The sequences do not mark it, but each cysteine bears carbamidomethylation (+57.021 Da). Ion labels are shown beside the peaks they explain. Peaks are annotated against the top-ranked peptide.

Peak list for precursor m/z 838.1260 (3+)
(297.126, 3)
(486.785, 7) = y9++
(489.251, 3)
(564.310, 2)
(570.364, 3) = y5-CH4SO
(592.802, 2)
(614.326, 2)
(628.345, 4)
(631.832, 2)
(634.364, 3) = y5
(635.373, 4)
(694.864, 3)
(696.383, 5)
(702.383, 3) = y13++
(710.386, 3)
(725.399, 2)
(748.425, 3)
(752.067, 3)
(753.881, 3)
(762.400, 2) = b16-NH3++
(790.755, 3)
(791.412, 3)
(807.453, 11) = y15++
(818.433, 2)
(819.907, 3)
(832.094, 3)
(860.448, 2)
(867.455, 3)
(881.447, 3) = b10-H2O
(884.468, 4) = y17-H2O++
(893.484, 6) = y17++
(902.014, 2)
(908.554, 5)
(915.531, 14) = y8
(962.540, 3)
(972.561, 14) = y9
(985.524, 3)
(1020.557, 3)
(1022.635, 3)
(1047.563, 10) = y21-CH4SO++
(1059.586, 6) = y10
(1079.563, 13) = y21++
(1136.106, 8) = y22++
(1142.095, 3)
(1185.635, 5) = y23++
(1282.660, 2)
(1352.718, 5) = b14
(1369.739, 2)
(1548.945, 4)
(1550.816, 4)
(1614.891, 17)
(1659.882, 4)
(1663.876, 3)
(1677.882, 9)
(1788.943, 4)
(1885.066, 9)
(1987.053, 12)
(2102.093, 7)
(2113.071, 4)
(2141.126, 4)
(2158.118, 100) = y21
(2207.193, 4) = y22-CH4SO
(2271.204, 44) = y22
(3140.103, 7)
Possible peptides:
#1 AAVIGDTVGDPLKDTSGPALNILM(ox)K (90%)
Mods: oxidation on M24
Formula: C109H186N28O37S
Calculated mass: 2511.3254 Da
Matched intensity: 59%
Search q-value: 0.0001
Precursor neutral mass: 2511.356 Da

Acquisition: The sample derives from Phytophthora nicotianae. Protein cleavage by trypsin. The mass spectrometer was timsTOF Pro.